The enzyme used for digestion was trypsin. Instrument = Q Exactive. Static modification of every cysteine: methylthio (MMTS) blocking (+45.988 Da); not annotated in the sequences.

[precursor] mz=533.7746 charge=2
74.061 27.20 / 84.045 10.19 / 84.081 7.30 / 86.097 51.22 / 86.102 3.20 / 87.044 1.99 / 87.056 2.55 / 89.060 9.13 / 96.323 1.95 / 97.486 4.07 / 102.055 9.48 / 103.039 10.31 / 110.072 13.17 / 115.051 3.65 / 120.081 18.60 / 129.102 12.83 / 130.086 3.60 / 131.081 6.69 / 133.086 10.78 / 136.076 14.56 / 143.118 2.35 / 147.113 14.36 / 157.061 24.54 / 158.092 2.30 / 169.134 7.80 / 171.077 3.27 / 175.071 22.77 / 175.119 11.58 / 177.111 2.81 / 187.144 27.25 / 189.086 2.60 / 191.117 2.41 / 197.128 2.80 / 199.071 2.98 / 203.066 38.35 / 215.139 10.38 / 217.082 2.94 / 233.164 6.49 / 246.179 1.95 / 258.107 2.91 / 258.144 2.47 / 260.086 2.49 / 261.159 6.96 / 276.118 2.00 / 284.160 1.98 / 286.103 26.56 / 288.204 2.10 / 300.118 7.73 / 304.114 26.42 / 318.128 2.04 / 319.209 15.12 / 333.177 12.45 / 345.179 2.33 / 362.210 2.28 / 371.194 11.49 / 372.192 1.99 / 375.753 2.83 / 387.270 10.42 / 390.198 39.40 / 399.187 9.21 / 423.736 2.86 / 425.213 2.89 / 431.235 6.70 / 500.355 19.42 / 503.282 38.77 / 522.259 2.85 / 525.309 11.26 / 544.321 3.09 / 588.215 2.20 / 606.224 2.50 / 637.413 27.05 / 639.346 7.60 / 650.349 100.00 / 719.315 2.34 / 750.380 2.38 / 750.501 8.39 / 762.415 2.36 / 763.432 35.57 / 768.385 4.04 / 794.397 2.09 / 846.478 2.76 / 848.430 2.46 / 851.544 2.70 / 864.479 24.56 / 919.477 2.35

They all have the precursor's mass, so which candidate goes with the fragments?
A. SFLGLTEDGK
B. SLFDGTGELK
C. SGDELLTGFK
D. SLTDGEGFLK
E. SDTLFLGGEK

Answer E: SDTLFLGGEK.

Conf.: very strong
Annotated peaks:
74.061	imm(T)
84.045	imm(E-H2O)
84.081	imm(K-NH3)
86.097	imm(L/I)
87.056	GG-CO internal
102.055	imm(E)
115.051	GG internal
120.081	imm(F)
129.102	y1-H2O
130.086	y1-NH3
147.113	y1
175.071	a2
187.144	TL-CO internal
189.086	DT-CO internal
197.128	TL-H2O internal
199.071	DT-H2O internal
203.066	b2
215.139	TL internal
217.082	DT internal
233.164	LF-CO internal
258.144	y2-H2O
261.159	LF internal
276.118	a3
286.103	b3-H2O
304.114	b3
333.177	y3
362.210	TLF internal
372.192	y4-H2O
390.198	y4
399.187	b4-H2O
423.736	y8-H2O++
503.282	y5
650.349	y6
763.432	y7
846.478	y8-H2O
864.479	y8